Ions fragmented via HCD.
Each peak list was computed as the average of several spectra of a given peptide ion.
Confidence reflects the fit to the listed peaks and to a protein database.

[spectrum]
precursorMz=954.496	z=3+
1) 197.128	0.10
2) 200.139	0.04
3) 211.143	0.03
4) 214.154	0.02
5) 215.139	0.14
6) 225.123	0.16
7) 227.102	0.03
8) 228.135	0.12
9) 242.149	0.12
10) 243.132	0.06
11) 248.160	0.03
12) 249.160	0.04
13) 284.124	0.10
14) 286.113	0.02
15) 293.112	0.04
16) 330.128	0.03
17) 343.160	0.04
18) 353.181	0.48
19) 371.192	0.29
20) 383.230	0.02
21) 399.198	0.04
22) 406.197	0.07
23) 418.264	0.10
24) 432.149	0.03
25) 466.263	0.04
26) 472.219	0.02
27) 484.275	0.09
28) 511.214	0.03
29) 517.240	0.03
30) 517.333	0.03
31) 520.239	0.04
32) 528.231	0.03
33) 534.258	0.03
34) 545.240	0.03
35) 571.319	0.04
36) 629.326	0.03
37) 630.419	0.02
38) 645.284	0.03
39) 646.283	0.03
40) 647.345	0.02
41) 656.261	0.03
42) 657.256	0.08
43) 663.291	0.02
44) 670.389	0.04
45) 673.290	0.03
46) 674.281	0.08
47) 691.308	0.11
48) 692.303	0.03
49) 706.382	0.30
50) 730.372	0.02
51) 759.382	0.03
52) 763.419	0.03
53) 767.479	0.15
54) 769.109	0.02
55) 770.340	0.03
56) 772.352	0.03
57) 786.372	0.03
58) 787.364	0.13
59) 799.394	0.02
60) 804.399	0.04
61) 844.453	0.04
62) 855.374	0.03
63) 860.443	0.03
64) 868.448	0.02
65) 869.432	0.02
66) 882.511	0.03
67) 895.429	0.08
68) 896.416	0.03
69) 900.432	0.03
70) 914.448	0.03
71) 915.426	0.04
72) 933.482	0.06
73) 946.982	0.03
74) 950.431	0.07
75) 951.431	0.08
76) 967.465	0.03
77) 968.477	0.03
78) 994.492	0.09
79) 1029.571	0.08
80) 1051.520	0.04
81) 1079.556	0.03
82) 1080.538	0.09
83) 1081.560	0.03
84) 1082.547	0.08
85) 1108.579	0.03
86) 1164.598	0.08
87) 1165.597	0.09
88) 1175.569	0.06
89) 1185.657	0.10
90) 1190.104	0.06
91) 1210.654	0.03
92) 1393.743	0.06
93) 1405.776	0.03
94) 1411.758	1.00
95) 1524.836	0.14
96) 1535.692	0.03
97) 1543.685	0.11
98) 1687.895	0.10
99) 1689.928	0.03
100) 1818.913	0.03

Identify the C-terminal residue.
K = lysine.

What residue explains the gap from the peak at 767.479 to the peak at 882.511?
The match is aspartate (D): gap 115.032, residue mass 115.027.

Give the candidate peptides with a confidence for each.
ELQLYGNNLEYIPEGVFDHLVGLTK [0.99]

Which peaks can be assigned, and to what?
200.139 int. NL-CO, 211.143 int. IP, 214.154 int. LQ-CO, 215.139 a2, 225.123 b2-H2O, 227.102 int. PE, 228.135 int. NL, 242.149 int. LQ, 243.132 b2, 248.160 y2, 284.124 int. PEG, 286.113 int. GNN, 293.112 int. EY, 353.181 b3-H2O, 371.192 b3, 399.198 int. GNNL, 406.197 int. LEY, 418.264 y4, 466.263 b4-H2O, 484.275 b4, 517.333 y5, 520.239 int. NLEY, 629.326 b5-H2O, 630.419 y6, 645.284 int. PEGVFD, 647.345 b5, 706.382 y13^2+, 767.479 y7, 844.453 y15^2+, 882.511 y8, 914.448 b8-H2O, 915.426 b8-NH3, 1029.571 y9, 1079.556 y19^2+, 1185.657 y11, 1393.743 y13-H2O, 1411.758 y13, 1524.836 y14, 1687.895 y15